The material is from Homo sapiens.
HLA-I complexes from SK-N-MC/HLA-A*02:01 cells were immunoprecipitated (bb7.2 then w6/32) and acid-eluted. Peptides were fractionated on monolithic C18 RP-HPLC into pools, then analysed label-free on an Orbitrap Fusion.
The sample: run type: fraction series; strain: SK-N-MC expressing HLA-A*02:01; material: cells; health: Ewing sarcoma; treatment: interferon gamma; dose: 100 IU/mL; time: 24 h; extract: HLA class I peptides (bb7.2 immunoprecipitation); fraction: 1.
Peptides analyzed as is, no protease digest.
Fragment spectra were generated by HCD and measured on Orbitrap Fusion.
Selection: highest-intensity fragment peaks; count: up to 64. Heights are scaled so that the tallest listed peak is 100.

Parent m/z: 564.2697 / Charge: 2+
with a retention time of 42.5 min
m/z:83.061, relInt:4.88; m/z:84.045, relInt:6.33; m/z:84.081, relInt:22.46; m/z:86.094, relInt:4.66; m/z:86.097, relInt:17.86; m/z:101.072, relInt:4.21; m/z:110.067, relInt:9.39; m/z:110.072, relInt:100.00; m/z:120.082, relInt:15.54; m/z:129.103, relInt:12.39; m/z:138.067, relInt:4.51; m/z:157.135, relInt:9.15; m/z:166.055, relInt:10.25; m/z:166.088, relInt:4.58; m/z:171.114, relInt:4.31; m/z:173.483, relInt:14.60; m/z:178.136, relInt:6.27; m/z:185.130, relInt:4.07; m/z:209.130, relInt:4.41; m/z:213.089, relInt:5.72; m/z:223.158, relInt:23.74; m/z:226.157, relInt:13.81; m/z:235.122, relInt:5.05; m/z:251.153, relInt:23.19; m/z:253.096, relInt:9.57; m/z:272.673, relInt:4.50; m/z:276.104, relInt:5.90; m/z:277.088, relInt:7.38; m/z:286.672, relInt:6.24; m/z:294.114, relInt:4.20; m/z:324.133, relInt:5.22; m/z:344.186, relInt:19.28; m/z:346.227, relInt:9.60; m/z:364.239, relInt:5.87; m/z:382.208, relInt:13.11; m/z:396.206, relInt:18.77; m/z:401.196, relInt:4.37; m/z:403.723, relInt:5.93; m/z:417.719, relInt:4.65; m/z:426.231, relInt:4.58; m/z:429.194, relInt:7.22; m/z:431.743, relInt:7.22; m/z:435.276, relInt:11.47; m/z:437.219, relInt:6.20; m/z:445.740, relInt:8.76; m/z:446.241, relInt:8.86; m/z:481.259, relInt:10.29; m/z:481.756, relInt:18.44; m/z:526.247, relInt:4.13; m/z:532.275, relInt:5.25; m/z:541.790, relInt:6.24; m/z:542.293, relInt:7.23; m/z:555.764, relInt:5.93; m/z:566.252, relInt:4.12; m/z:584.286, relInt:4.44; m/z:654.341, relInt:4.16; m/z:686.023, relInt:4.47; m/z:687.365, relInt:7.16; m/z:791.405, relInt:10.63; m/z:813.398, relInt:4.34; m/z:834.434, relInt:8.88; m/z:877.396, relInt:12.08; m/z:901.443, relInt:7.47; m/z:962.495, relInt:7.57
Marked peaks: 166.055: y1; 294.114: y2; 877.396: y7; 251.153: b2; 364.239: b3; 435.276: b4; 286.672: b5++; 687.365: b6; 344.186: b6++; 834.434: b7; 417.719: b7++; 962.495: b8; 481.756: b8++; 276.104: y2-H2O; 277.088: y2-NH3; 813.398: y7-CH4SO; 346.227: b3-H2O; 223.158: a2; 532.275: precursor-CH4SO++; 555.764: precursor-NH3++; 157.135: internal-LA-CO; 185.130: internal-LA; 253.096: internal-HD; 324.133: internal-AHD; 437.219: internal-LAHD; 84.045: Imm-Q-NH3; 86.097: Imm-L/I; 101.072: Imm-Q; 110.072: Imm-H; 120.082: Imm-F
Peptide call: HLLAHDFQM[Oxidation]
Assignment confidence: almost certain
Mods: oxidation on M9
Monoisotopic mass: 1126.5230 Da
Mass error: +1.7 ppm
Source protein: DNA topoisomerase 3-alpha (TOP3A, Q13472)
Taxon: Homo sapiens
Order taken from the database: H1-L2